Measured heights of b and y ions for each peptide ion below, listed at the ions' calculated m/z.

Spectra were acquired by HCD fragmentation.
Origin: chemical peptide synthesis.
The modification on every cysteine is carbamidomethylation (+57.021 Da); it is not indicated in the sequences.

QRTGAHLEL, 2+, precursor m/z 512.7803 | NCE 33
mz=132.102; h=2.3; ion=y(1)+
mz=257.640; h=0.3; ion=b(5)++
mz=261.145; h=2.7; ion=y(2)+
mz=285.167; h=1.3; ion=b(2)+
mz=326.170; h=100.0; ion=b(6)++
mz=382.712; h=29.0; ion=b(7)++
mz=386.215; h=0.6; ion=b(3)+
mz=443.236; h=1.0; ion=b(4)+
mz=447.233; h=38.7; ion=b(8)++
mz=511.287; h=1.7; ion=y(4)+
mz=514.273; h=28.6; ion=b(5)+
mz=582.325; h=0.4; ion=y(5)+
mz=639.346; h=0.5; ion=y(6)+
mz=651.332; h=48.7; ion=b(6)+
mz=740.394; h=0.7; ion=y(7)+
mz=764.416; h=6.2; ion=b(7)+
mz=893.459; h=0.7; ion=b(8)+
mz=896.495; h=0.3; ion=y(8)+

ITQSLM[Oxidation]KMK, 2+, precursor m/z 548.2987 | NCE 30
mz=147.113; h=27.6; ion=y(1)+
mz=215.139; h=34.9; ion=b(2)+
mz=278.153; h=10.4; ion=y(2)+
mz=406.248; h=7.0; ion=y(3)+
mz=430.230; h=2.8; ion=b(4)+
mz=441.233; h=23.6; ion=y(7)++
mz=491.757; h=100.0; ion=y(8)++
mz=543.314; h=2.3; ion=b(5)+
mz=553.284; h=11.9; ion=y(4)+
mz=666.368; h=10.8; ion=y(5)+
mz=753.400; h=58.0; ion=y(6)+
mz=818.444; h=6.8; ion=b(7)+
mz=881.458; h=45.3; ion=y(7)+
mz=949.485; h=3.7; ion=b(8)+
mz=982.506; h=27.9; ion=y(8)+

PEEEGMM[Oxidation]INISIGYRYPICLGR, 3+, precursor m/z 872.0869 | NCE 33
mz=175.119; h=27.3; ion=y(1)+
mz=227.103; h=100.0; ion=b(2)+
mz=356.145; h=51.1; ion=b(3)+
mz=485.188; h=29.5; ion=b(4)+
mz=627.824; h=18.4; ion=y(10)++
mz=715.392; h=15.9; ion=y(6)+
mz=727.882; h=31.2; ion=y(12)++
mz=784.424; h=19.9; ion=y(13)++
mz=841.446; h=54.7; ion=y(14)++
mz=897.988; h=46.4; ion=y(15)++
mz=971.505; h=23.1; ion=y(16)++
mz=1034.556; h=42.7; ion=y(8)+
mz=1037.026; h=17.7; ion=y(17)++
mz=1065.536; h=51.4; ion=y(18)++
mz=1130.058; h=26.3; ion=y(19)++
mz=1194.579; h=43.2; ion=y(20)++
mz=1259.100; h=16.1; ion=y(21)++

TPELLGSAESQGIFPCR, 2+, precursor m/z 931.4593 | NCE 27
mz=175.119; h=11.0; ion=y(1)+
mz=199.108; h=13.8; ion=b(2)+
mz=328.150; h=30.1; ion=b(3)+
mz=335.150; h=1.2; ion=y(2)+
mz=432.202; h=57.0; ion=y(3)+
mz=441.234; h=40.3; ion=b(4)+
mz=554.318; h=20.5; ion=b(5)+
mz=579.271; h=39.8; ion=y(4)+
mz=611.340; h=6.0; ion=b(6)+
mz=626.293; h=1.6; ion=y(11)++
mz=692.355; h=4.3; ion=y(5)+
mz=698.372; h=4.7; ion=b(7)+
mz=749.376; h=20.4; ion=y(6)+
mz=769.409; h=3.4; ion=b(8)+
mz=877.435; h=11.0; ion=y(7)+
mz=880.935; h=8.2; ion=y(16)++
mz=898.452; h=6.2; ion=b(9)+
mz=964.467; h=21.3; ion=y(8)+
mz=985.484; h=2.0; ion=b(10)+
mz=1093.510; h=24.4; ion=y(9)+
mz=1113.542; h=4.1; ion=b(11)+
mz=1164.547; h=23.8; ion=y(10)+
mz=1170.564; h=3.9; ion=b(12)+
mz=1251.579; h=28.7; ion=y(11)+
mz=1283.648; h=9.9; ion=b(13)+
mz=1308.600; h=100.0; ion=y(12)+
mz=1421.684; h=43.9; ion=y(13)+
mz=1430.716; h=10.6; ion=b(14)+
mz=1534.768; h=11.2; ion=y(14)+
mz=1663.811; h=5.9; ion=y(15)+

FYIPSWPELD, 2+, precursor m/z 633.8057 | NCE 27
mz=134.045; h=18.4; ion=y(1)+
mz=247.129; h=45.1; ion=y(2)+
mz=311.139; h=88.3; ion=b(2)+
mz=424.223; h=17.8; ion=b(3)+
mz=473.224; h=100.0; ion=y(4)+
mz=659.304; h=22.5; ion=y(5)+
mz=794.387; h=42.2; ion=b(6)+
mz=843.388; h=51.6; ion=y(7)+
mz=1020.483; h=30.6; ion=b(8)+

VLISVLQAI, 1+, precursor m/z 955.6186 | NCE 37
mz=132.102; h=8.6; ion=y(1)+
mz=213.160; h=100.0; ion=b(2)+
mz=326.244; h=19.9; ion=b(3)+
mz=413.276; h=24.6; ion=b(4)+
mz=512.344; h=6.2; ion=b(5)+

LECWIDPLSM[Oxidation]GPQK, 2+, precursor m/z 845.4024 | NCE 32
mz=147.113; h=2.1; ion=y(1)+
mz=243.134; h=24.4; ion=b(2)+
mz=275.171; h=0.9; ion=y(2)+
mz=372.224; h=9.0; ion=y(3)+
mz=403.165; h=65.2; ion=b(3)+
mz=429.246; h=22.1; ion=y(4)+
mz=437.229; h=2.3; ion=y(8)++
mz=576.281; h=10.2; ion=y(5)+
mz=589.244; h=12.7; ion=b(4)+
mz=663.313; h=18.8; ion=y(6)+
mz=702.328; h=3.0; ion=b(5)+
mz=724.339; h=1.8; ion=y(12)++
mz=776.397; h=4.3; ion=y(7)+
mz=817.355; h=3.0; ion=b(6)+
mz=873.450; h=100.0; ion=y(8)+
mz=988.477; h=65.5; ion=y(9)+
mz=1101.561; h=34.6; ion=y(10)+
mz=1114.524; h=0.9; ion=b(9)+
mz=1287.640; h=13.8; ion=y(11)+
mz=1447.671; h=4.2; ion=y(12)+

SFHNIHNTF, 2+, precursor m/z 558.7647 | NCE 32
mz=166.086; h=23.1; ion=y(1)+
mz=235.108; h=13.4; ion=b(2)+
mz=267.134; h=39.6; ion=y(2)+
mz=368.680; h=54.2; ion=b(6)++
mz=372.167; h=39.7; ion=b(3)+
mz=425.701; h=100.0; ion=b(7)++
mz=441.714; h=44.3; ion=y(7)++
mz=476.225; h=38.8; ion=b(8)++
mz=486.210; h=46.2; ion=b(4)+
mz=518.236; h=32.9; ion=y(4)+
mz=599.294; h=47.4; ion=b(5)+
mz=736.353; h=38.3; ion=b(6)+
mz=745.363; h=27.5; ion=y(6)+
mz=850.395; h=19.4; ion=b(7)+
mz=882.422; h=28.4; ion=y(7)+

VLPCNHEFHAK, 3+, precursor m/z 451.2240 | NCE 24
mz=147.113; h=1.3; ion=y(1)+
mz=213.160; h=10.5; ion=b(2)+
mz=218.150; h=2.5; ion=y(2)+
mz=355.209; h=1.0; ion=y(3)+
mz=384.693; h=0.2; ion=y(6)++
mz=441.714; h=0.5; ion=y(7)++
mz=502.277; h=1.9; ion=y(4)+
mz=521.730; h=4.4; ion=y(8)++
mz=570.256; h=100.0; ion=y(9)++
mz=626.798; h=3.3; ion=y(10)++
mz=631.320; h=1.3; ion=y(5)+
mz=768.379; h=1.1; ion=y(6)+
mz=882.422; h=2.5; ion=y(7)+
mz=1042.452; h=0.9; ion=y(8)+

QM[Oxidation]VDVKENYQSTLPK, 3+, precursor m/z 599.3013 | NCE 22
mz=147.113; h=7.2; ion=y(1)+
mz=244.166; h=37.3; ion=y(2)+
mz=276.101; h=14.1; ion=b(2)+
mz=337.198; h=5.1; ion=y(6)++
mz=357.250; h=5.0; ion=y(3)+
mz=418.729; h=8.0; ion=y(7)++
mz=458.297; h=5.8; ion=y(4)+
mz=490.197; h=4.6; ion=b(4)+
mz=545.329; h=42.9; ion=y(5)+
mz=562.258; h=6.6; ion=b(9)++
mz=589.265; h=6.2; ion=b(5)+
mz=604.320; h=70.9; ion=y(10)++
mz=626.287; h=2.6; ion=b(10)++
mz=653.854; h=56.3; ion=y(11)++
mz=673.388; h=37.6; ion=y(6)+
mz=711.367; h=100.0; ion=y(12)++
mz=760.901; h=85.2; ion=y(13)++
mz=776.869; h=9.2; ion=b(13)++
mz=825.396; h=3.1; ion=b(14)++
mz=834.419; h=11.6; ion=y(14)++
mz=836.451; h=13.7; ion=y(7)+
mz=950.494; h=8.2; ion=y(8)+
mz=1079.537; h=3.7; ion=y(9)+

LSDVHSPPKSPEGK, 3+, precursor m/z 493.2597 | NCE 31
mz=147.113; h=37.3; ion=y(1)+
mz=201.123; h=31.2; ion=b(2)+
mz=204.134; h=23.0; ion=y(2)+
mz=420.235; h=15.1; ion=y(8)++
mz=430.230; h=15.7; ion=y(4)+
mz=517.262; h=11.7; ion=y(5)+
mz=532.280; h=44.3; ion=y(10)++
mz=581.814; h=18.8; ion=y(11)++
mz=637.822; h=16.8; ion=b(12)++
mz=639.328; h=67.9; ion=y(12)++
mz=682.844; h=100.0; ion=y(13)++
mz=839.462; h=39.9; ion=y(8)+
mz=926.494; h=18.9; ion=y(9)+